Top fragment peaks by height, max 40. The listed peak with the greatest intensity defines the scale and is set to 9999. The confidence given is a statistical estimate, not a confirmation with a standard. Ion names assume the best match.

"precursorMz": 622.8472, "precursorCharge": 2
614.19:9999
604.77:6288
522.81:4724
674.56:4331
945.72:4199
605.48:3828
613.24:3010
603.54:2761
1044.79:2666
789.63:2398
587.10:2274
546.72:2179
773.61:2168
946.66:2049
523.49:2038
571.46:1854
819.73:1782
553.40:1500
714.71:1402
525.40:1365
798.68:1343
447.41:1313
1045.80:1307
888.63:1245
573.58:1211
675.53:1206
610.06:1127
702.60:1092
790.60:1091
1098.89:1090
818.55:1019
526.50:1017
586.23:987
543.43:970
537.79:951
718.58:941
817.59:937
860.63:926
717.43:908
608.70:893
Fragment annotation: 522.81 y11++, 543.43 a6, 553.40 b6-H2O, 571.46 b6, 573.58 y12++, 603.54 y6, 614.19 p-H2O++, 674.56 y7, 675.53 y7 iso1, 773.61 y8, 888.63 y9, 945.72 y10, 946.66 y10 iso1, 1044.79 y11, 1045.80 y11 iso1
Top hit: VTVGDVATNAGLK
Chance of being right: 99%
Alternative assignments: none
Modifications: none
Chemical formula: C53H93N15O19
Monoisotopic mass: 1243.6772 Da
Explained intensity: 50%
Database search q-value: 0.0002

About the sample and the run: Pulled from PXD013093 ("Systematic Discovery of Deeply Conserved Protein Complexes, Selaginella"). Organism of origin: Selaginella moellendorffii. Sample details: run type: fraction series; material: green tissue; extract: native protein extract, size exclusion chromatography; fraction: SEC fraction 05. Digestion was done with trypsin. The data come from Orbitrap Fusion Lumos. MS2 resolution: low (0.5 m/z tolerance).